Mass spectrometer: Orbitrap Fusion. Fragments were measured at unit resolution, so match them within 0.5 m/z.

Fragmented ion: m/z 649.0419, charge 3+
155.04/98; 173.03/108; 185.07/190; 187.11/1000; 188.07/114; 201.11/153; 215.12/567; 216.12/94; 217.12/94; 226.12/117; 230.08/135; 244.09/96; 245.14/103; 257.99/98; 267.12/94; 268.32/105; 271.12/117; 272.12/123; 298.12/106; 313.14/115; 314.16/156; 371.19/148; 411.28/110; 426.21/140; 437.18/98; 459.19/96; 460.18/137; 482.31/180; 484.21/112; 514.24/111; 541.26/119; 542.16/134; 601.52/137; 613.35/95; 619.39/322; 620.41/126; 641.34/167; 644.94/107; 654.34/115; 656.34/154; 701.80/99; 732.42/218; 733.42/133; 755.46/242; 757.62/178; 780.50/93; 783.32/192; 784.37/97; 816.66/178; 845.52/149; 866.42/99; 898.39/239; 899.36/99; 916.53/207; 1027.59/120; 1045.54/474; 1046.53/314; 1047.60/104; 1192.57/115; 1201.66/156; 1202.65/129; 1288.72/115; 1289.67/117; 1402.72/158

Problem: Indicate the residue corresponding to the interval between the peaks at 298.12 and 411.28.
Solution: The two peaks differ by 113.16; this matches leucine or isoleucine (L/I), residue mass 113.08.

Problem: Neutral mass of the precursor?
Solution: That works out to 1944.104 Da: (m/z − 1.00728) × 3.

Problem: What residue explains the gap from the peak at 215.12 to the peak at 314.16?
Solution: A gap of 99.04 fits valine (V), residue mass 99.07.

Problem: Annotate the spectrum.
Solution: 185.07 (y1) | 187.11 (a2) | 215.12 (b2) | 298.12 (y2) | 314.16 (b3) | 411.28 (y3) | 482.31 (y4) | 601.52 (y11++) | 619.39 (y5) | 620.41 (y5 M+1) | 644.94 (y12++) | 701.80 (y13++) | 732.42 (y6) | 733.42 (y6 M+1) | 783.32 (b8-H2O) | 816.66 (y15++) | 845.52 (y7) | 866.42 (y16++) | 916.53 (y8) | 1027.59 (y9-H2O) | 1045.54 (y9) | 1046.53 (y9 M+1) | 1201.66 (y11) | 1202.65 (y11 M+1) | 1288.72 (y12) | 1289.67 (y12 M+1) | 1402.72 (y13)

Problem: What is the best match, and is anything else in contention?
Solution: TLVTQNSGVEALIHAILR(+10), firm, 99%

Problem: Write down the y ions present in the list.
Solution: y1, y2, y3, y4, y5, y6, y7, y8, y9, y11, y12, y13, y15 and y16.

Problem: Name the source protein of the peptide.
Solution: Junction plakoglobin (JUP, P14923), residues 427 to 444.

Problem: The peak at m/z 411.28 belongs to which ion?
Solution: The peak at m/z 411.28 is assigned to y3, which represents the last 3 residues (ILR), charge 1+.